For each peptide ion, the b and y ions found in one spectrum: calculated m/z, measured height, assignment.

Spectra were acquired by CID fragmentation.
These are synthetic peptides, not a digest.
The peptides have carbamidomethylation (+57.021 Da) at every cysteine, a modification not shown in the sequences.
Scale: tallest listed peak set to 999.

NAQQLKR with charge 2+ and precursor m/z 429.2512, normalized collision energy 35
175.119	330 "y_1"
186.087	210 "b_2"
272.682	20 "y_4^2+"
303.214	230 "y_2"
314.146	260 "b_3"
336.711	320 "y_5^2+"
342.195	90 "b_6^2+"
372.230	629 "y_6^2+"
416.298	400 "y_3"
442.204	90 "b_4"
544.357	509 "y_4"
555.289	200 "b_5"
672.415	999 "y_5"
683.383	60 "b_6"
743.452	80 "y_6"

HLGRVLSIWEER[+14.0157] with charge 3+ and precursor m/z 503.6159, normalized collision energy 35
159.592	20 "y_2^2+"
189.135	110 "y_1"
224.114	10 "y_3^2+"
232.640	20 "b_4^2+"
251.150	190 "b_2"
282.174	30 "b_5^2+"
317.153	60 "y_4^2+"
318.177	410 "y_2"
338.716	80 "b_6^2+"
373.695	70 "y_5^2+"
382.232	100 "b_7^2+"
417.211	20 "y_6^2+"
438.774	190 "b_8^2+"
447.220	150 "y_3"
464.273	50 "b_4"
531.814	140 "b_9^2+"
563.341	20 "b_5"
596.335	350 "b_10^2+"
601.338	20 "y_9^2+"
629.849	999 "y_10^2+"
633.299	300 "y_4"
660.857	150 "b_11^2+"
676.425	40 "b_6"
686.391	839 "y_11^2+"
746.383	70 "y_5"
763.457	50 "b_7"
833.415	70 "y_6"
876.541	100 "b_8"
1062.621	10 "b_9"

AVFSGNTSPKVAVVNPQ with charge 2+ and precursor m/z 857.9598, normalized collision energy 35
244.129	180 "y_2"
358.172	310 "y_3"
457.241	60 "y_4"
495.256	20 "b_10^2+"
556.309	50 "y_5"
576.278	30 "b_6"
580.309	20 "b_12^2+"
627.346	70 "y_6"
629.843	30 "b_13^2+"
677.325	80 "b_7"
679.377	50 "b_14^2+"
699.373	30 "y_14^2+"
726.414	30 "y_7"
736.399	170 "b_15^2+"
764.357	110 "b_8"
772.907	110 "y_15^2+"
784.925	250 "b_16^2+"
822.441	20 "y_16^2+"
951.562	230 "y_9"
989.505	30 "b_10"
1038.594	120 "y_10"
1088.573	140 "b_11"
1139.642	50 "y_11"
1159.611	110 "b_12"
1253.685	20 "y_12"
1258.679	270 "b_13"
1310.706	20 "y_13"
1357.747	639 "b_14"
1471.790	999 "b_15"

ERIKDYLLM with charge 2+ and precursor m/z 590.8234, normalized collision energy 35
263.142	250 "y_2"
264.169	33 "b_4^2+"
286.151	83 "b_2"
376.226	50 "y_3"
391.709	200 "y_6^2+"
399.235	67 "b_3"
403.214	33 "b_6^2+"
459.756	483 "b_7^2+"
516.298	999 "b_8^2+"
526.302	466 "y_8^2+"
527.330	383 "b_4"
539.290	150 "y_4"
642.357	433 "b_5"
654.317	17 "y_5"
782.412	33 "y_6"
805.420	117 "b_6"
895.496	50 "y_7"
918.504	466 "b_7"
1031.588	50 "b_8"